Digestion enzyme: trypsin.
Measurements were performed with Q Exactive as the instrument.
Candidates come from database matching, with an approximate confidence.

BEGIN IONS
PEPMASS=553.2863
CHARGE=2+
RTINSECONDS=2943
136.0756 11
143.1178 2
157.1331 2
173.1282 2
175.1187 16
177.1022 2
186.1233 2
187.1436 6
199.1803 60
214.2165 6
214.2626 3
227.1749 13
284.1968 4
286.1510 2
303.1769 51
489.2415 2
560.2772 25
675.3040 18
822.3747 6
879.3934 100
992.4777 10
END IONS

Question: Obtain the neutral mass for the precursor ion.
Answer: A neutral mass of 1104.558 Da follows from (m/z − 1.00728) × 2.

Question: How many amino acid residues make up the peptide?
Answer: The peptide has 10 residues.

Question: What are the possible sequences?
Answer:
#1 IIGFDAADQR (very strong, 99%)

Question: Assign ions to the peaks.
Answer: 879.3934 (y8) | 199.1803 (a2) | 303.1769 (y2) | 560.2772 (y5) | 675.3040 (y6) | 175.1187 (y1) | 227.1749 (b2) | 992.4777 (y9) | 822.3747 (y7) | 284.1968 (b3) | 489.2415 (y4) | 286.1510 (y2-NH3)

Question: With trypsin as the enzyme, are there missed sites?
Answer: Zero missed sites.

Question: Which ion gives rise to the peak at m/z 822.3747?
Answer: Assignment for m/z 822.3747: y7, i.e. the last 7 residues (FDAADQR), charge 1+.